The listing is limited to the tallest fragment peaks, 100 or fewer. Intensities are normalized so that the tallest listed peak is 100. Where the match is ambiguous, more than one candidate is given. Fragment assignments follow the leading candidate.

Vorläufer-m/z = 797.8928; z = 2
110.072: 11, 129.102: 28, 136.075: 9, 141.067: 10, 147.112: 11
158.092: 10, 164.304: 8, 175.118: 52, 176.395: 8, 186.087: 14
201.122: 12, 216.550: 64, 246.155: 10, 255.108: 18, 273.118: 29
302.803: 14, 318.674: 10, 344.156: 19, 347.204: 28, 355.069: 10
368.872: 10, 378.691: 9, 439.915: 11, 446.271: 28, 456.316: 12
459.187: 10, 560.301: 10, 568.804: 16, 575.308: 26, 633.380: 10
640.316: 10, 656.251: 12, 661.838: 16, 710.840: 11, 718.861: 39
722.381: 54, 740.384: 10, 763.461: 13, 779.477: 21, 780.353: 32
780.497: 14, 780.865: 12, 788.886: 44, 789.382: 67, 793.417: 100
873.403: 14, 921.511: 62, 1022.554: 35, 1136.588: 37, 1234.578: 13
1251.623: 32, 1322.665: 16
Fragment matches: [(175.118, "y1 +R"), (246.155, "y2 +A"), (347.204, "y3 +T"), (446.271, "y4 +V"), (575.308, "y5 +E"), (722.381, "y6 +F"), (793.417, "y7 +A"), (921.511, "y8 +K"), (1022.554, "y9 +T"), (1136.588, "y10 +N"), (568.804, "y10++"), (1251.623, "y11 +D"), (1322.665, "y12 +A"), (661.838, "y12++"), (718.861, "y13++ +N"), (273.118, "b3 +GTN"), (344.156, "b4 +A"), (459.187, "b5 +D"), (873.403, "b9"), (710.840, "b14++"), (158.092, "y1-NH3"), (560.301, "y10-NH3++"), (141.067, "b2-H2O"), (255.108, "b3-H2O"), (656.251, "b7-H2O"), (788.886, "parent-H2O++"), (789.382, "parent-NH3++"), (186.087, "NA internal"), (201.122, "VT internal")]
Sequence: GTNADNTKAFEVTAR (very high, 99%)
Modifications: none
Chemical formula: C66H107N21O25
Theoretical neutral mass: 1593.7747 Da
Share of listed intensity explained: 70%
Taxon: Mus musculus

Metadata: The analysed material came from Mus musculus. Sample conditions: strain: C57BL/6; material: jejunum enterocytes. The digestion used trypsin. Dissociation method: HCD.